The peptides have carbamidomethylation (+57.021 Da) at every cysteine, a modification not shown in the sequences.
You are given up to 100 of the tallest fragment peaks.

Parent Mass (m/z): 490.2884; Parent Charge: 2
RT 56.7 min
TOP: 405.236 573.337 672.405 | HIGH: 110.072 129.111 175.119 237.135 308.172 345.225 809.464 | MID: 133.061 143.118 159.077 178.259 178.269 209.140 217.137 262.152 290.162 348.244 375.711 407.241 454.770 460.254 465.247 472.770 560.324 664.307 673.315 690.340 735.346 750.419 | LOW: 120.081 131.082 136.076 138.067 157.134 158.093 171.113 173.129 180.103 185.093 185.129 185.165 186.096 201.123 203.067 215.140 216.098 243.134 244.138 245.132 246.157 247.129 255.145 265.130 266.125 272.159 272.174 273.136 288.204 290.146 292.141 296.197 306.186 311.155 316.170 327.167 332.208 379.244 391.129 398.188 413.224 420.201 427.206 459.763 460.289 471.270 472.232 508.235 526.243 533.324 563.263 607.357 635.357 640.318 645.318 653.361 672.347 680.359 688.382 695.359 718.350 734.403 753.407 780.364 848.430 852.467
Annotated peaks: [(110.07, "imm(H)"), (143.12, "a2"), (158.09, "y1-NH3"), (171.11, "b2"), (175.12, "y1"), (209.14, "VH-CO internal"), (237.14, "VH internal"), (288.20, "y2"), (290.16, "b3-H2O"), (308.17, "b3"), (345.23, "y3"), (379.24, "a4"), (405.24, "y7²⁺"), (407.24, "b4"), (454.77, "y8²⁺"), (460.25, "y4"), (465.25, "HVID internal"), (573.34, "y5"), (607.36, "a6"), (635.36, "b6"), (672.41, "y6"), (809.46, "y7")]
Rank 1: AVHVIDGIR - 99%
Mods: none | Matched intensity: 64% | Protein match: Hypothetical conserved protein (RHE_CH03055, Q2K5R4) | Residues the ladder does not order: none

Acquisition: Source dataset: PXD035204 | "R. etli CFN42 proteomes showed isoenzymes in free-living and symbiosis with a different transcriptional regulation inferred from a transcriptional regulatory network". Origin (species): Rhizobium etli CFN 42. Sample conditions: strain: CFN42; material: free-living cells; setting: free-living culture; time: 6 h growth; medium: minimal medium with ammonium chloride and succinate. Digestion was done with trypsin. Fragmentation was carried out by HCD, with LTQ as the instrument.